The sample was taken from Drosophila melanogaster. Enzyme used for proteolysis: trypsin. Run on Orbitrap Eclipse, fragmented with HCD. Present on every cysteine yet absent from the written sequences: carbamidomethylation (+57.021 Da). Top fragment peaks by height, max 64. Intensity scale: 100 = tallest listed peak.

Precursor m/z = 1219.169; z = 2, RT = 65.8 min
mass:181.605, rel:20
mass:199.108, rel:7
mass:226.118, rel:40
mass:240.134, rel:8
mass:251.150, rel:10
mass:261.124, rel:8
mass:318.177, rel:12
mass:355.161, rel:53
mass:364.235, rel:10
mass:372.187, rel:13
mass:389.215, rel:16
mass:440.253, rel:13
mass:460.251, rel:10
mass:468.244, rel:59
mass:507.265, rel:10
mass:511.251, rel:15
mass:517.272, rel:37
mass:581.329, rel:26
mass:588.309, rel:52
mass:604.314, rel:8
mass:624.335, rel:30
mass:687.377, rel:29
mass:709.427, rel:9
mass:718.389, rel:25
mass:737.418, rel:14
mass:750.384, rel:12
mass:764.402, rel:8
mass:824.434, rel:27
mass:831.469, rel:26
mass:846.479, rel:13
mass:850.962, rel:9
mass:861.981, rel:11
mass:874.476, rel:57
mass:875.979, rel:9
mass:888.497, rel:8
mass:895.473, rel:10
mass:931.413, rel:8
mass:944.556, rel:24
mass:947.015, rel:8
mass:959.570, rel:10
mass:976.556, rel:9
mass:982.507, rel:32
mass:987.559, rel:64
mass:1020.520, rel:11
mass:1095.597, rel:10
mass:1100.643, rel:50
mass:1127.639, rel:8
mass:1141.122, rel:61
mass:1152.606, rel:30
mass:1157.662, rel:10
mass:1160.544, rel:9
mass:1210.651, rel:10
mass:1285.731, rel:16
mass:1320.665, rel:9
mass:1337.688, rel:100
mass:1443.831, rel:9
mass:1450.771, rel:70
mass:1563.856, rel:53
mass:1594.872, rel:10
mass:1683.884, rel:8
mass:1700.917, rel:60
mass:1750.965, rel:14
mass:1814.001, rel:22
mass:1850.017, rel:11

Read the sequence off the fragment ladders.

For the precursor at m/z 1219.169 in charge state 2+, the neutral mass is 2436.323 Da.

y series, C-terminal end first, starting from the mass of water plus a proton (19.018):
y? 318.177: +299.159 = a gap, perhaps L/I + W
y? 389.215: +71.038 = A
y? 460.251: +71.036 = A
y? 517.272: +57.021 = G
y? 588.309: +71.037 = A
y? 687.377: +99.068 = V
y? 824.434: +137.057 = H
y? 895.473: +71.039 = A
y? 982.507: +87.034 = S
y? 1095.597: +113.090 = L/I
y? 1152.606: +57.009 = G
y? 1337.688: +185.082 = a gap, perhaps A + N, or G + Q
y? 1450.771: +113.083 = L/I
y? 1563.856: +113.085 = L/I
y? 1700.917: +137.061 = H
y? 1814.001: +113.084 = L/I
End of the y ladder to MH+: 623.33 = an open gap

Reading from the N-terminal end, the b series starts at a proton (1.007):
b? 511.251: +510.244 = an open gap
b? 624.335: +113.084 = L/I
b? 737.418: +113.083 = L/I
b? 874.476: +137.058 = H
b? 987.559: +113.083 = L/I
b? 1100.643: +113.084 = L/I
b? 1157.662: +57.019 = G
b? 1285.731: +128.069 = Q
b? 1750.965: +465.234 = an open gap
b? 1850.017: +99.052 = V

Combined: [510.244 Da]LLHLLGQGLSAHVAGAA[299.159 Da]. These steps give only the mass of each gap. L stands for leucine or isoleucine, which have the same mass.

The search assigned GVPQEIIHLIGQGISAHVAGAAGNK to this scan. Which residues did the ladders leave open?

- GVPQE: calculated 510.244, observed 510.244
- GNK: calculated 299.159, observed 299.159
The whole peptide comes to 2436.324 Da, against 2436.323 measured.

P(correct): 99%
What each peak is:
318.177: y3
389.215: y4
460.251: y5
517.272: y6
588.309: y7
687.377: y8
824.434: y9
895.473: y10
982.507: y11
1095.597: y12
1152.606: y13
1337.688: y15
1450.771: y16
1563.856: y17
1700.917: y18
850.962: y18++
1814.001: y19
1141.122: y23++
511.251: b5
624.335: b6
737.418: b7
874.476: b8
987.559: b9
1100.643: b10
1157.662: b11
1285.731: b12
1750.965: b17
875.979: b17++
1850.017: b18
372.187: y4-NH3
1320.665: y15-NH3
1683.884: y18-NH3
709.427: a7
846.479: a8
959.570: a9
1210.651: prec-NH3++
226.118: int. PQ
251.150: int. IH
355.161: int. PQE
364.235: int. IIH
468.244: int. PQEI
581.329: int. PQEII
718.389: int. PQEIIH